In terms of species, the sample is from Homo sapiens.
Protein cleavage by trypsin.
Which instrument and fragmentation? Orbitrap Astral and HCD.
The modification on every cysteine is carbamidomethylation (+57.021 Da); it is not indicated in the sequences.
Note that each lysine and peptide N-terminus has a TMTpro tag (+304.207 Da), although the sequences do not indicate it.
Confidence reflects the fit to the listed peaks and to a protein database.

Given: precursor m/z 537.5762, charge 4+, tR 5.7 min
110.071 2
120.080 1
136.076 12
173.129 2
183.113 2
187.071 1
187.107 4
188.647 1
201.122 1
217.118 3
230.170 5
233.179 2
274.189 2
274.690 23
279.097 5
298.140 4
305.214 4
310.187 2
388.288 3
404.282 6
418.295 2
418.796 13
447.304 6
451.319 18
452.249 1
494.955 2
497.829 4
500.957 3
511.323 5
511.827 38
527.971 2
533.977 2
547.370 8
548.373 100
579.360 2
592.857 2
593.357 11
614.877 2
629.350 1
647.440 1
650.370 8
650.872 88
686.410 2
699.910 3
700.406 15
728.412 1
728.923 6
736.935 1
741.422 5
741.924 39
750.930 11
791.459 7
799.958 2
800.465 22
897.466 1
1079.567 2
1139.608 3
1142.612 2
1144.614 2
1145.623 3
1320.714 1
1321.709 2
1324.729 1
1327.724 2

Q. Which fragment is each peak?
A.
y2 548.373
b6++ 650.872
b8-H2O++ 741.924
b4++ 511.827
y2++ 274.690
b9++ 800.465
y1 451.319
b7++ 700.406
b2++ 418.796
Y immonium 136.076
b5++ 593.357
b8++ 750.930
b9-H2O++ 791.459
b1 404.282
b3++ 447.304
int YD 279.097
tag ion 305.214
int VT-CO 173.129
int VT-H2O 183.113
int VT 201.122
int GE 187.071
y3 647.440

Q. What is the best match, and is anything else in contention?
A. VKGEYDVTVPK [high]

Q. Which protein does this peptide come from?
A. Neuroblast differentiation-associated protein AHNAK (AHNAK, Q09666), residues 711 to 721.

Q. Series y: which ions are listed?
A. y1, y2 and y3.

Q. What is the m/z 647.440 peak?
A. Assignment for m/z 647.440: y3, i.e. the last 3 residues (VPK), charge 1+.

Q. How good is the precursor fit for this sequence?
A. Referenced to the computed m/z of 537.5778, the error is -2.9 ppm.